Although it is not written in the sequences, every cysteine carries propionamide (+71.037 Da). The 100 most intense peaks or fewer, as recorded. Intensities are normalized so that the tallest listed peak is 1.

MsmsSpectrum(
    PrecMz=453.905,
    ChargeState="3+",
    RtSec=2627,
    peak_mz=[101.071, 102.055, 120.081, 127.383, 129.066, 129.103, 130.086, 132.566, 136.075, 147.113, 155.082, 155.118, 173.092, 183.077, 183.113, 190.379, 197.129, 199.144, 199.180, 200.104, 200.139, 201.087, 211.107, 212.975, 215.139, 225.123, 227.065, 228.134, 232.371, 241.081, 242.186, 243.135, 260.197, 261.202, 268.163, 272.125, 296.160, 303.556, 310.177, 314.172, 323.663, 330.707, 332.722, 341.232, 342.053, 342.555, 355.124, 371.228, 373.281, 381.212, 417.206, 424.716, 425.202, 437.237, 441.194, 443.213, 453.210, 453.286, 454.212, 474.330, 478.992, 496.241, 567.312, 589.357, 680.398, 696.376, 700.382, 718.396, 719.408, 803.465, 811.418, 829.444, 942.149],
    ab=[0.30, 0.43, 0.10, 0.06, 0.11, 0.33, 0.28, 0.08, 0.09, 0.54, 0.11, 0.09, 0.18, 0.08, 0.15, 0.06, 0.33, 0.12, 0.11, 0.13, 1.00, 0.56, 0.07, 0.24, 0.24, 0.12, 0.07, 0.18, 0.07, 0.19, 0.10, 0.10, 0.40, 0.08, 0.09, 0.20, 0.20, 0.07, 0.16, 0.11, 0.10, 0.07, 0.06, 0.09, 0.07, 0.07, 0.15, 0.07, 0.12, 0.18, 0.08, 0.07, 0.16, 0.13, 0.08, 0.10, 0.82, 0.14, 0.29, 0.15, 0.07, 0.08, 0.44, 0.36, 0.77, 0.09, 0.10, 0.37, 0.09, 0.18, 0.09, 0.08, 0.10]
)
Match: ELAEAQEDTILK (prob. 99%)
Modifications: none | Formula: C58H98N14O23 | Monoisotopic mass: 1358.6929 Da | Explained intensity: 35% | Measured neutral mass: 1358.693 Da
Interpreted peaks: {"147.113": "y1+", "260.197": "y2+", "373.281": "y3+", "474.330": "y4+", "589.357": "y5+", "718.396": "y6+", "243.135": "b2+", "314.172": "b3+", "443.213": "b4+", "129.103": "y1-H2O+", "130.086": "y1-NH3+", "242.186": "y2-H2O+", "700.382": "y6-H2O+", "225.123": "b2-H2O+", "296.160": "b3-H2O+", "425.202": "b4-H2O+", "496.241": "b5-H2O+", "102.055": "a1+", "215.139": "a2+", "272.125": "AEA internal", "101.071": "imm Q", "261.202": "y2+ M+1"}

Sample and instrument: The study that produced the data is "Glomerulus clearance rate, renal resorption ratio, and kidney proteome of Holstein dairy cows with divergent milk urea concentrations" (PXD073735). Sampled organism(s): Bos taurus. The sample: strain: German Holstein; material: kidney cortex and medulla; medium: total mixed ration, 15% crude protein. The proteins had been digested by trypsin. The peptides were measured on Q Exactive HF.